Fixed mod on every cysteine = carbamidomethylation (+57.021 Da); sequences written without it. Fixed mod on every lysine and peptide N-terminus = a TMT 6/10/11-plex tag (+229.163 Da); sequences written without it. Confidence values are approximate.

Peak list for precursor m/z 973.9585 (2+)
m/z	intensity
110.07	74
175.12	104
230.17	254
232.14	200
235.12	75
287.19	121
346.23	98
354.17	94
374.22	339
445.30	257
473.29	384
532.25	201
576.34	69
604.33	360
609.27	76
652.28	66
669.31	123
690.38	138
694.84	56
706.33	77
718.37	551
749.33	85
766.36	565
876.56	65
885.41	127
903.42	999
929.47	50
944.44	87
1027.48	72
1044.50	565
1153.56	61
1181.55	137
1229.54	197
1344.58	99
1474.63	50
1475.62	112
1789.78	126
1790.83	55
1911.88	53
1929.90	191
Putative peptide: GSVMNPNDHPHGGGEGR
Certainty: 99%
Other contenders: none
Molecular formula: C76[13C]4H124N27[15N]O27S
Monoisotopic mass: 1945.9016 Da
Error: +0.4 ppm
Matched intensity: 85%
Backbone bonds with an ion: 12 of 16
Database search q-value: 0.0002
Protein: Large ribosomal subunit protein uL2 (rplB, P60431)
Residues: 222-238
Observed mass: 1945.902 Da
Residues whose order the peaks leave open: P6-N7, G12-E15
Marked peaks: {"y1": 175.12, "y2": 232.14, "y6": 532.25, "y7": 669.31, "y8": 766.36, "y9": 903.42, "y12": 1229.54, "y14": 1474.63, "b1": 287.19, "b2": 374.22, "b3": 473.29, "b4": 604.33, "b5": 718.37, "b7": 929.47, "b8": 1044.50, "b9": 1181.55, "y7-17": 652.28, "y8-17": 749.33, "y9-18": 885.41, "b8-17": 1027.48, "a2": 346.23, "a3": 445.30, "a4": 576.34, "a5": 690.38, "a9": 1153.56, "int HP": 235.12, "H immonium": 110.07, "tag ion": 230.17}

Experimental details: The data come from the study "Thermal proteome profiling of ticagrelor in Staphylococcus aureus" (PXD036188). The specimen is from Staphylococcus aureus. Sample conditions: tmt mix: ticagrelor doses and temperatures (2D thermal proteome profiling). Peptides were produced with trypsin as the protease. What were the spectra measured on? Q Exactive.